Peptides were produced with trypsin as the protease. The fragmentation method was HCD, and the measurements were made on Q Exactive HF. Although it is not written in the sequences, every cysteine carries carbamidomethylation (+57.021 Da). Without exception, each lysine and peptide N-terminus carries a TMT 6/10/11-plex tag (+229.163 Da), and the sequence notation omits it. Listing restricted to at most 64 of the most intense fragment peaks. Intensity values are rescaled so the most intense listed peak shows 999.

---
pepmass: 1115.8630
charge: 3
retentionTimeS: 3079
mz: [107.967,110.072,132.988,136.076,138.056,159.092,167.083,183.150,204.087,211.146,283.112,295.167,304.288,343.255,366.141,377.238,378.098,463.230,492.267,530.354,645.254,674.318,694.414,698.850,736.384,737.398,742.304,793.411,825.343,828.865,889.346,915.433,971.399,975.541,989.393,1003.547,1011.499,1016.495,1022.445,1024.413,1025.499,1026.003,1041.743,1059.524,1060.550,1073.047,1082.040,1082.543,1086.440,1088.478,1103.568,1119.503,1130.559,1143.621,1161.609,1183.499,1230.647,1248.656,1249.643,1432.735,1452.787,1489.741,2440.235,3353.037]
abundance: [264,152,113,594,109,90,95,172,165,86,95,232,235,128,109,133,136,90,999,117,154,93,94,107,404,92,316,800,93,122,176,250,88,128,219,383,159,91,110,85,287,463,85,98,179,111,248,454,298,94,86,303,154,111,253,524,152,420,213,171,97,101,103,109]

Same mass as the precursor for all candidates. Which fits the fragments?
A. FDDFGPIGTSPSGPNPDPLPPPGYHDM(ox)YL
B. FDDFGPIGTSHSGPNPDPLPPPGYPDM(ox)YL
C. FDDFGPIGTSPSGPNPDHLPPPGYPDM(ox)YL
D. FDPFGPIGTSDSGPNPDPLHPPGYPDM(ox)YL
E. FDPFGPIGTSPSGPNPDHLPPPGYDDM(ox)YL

(E)
Matches among the b and y ions: 3 for A, 4 for B, 4 for C, 10 for D and 17 for E.

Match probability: 99%
Peak identities:
110.07: immonium H
136.08: immonium Y
183.15: internal PI-CO
211.15: internal PI
295.17: y2
377.24: b1
378.10: internal DDM(ox)
463.23: internal PDHL
492.27: b2
645.25: internal PPGYDD
736.38: b4
793.41: b5
971.40: y8-H2O
989.39: y8
1003.55: b7
1016.50: b18-H2O++
1022.45: y9-CH4SO
1025.50: b18++
1026.00: b18++ isotope
1060.55: b8
1073.05: b19-H2O++
1082.04: b19++
1082.54: b19++ isotope
1086.44: y9
1119.50: y10-CH4SO
1130.56: b20++
1143.62: b9-H2O
1161.61: b9
1183.50: y10
1230.65: b10-H2O
1248.66: b10
1432.74: b12
1489.74: b13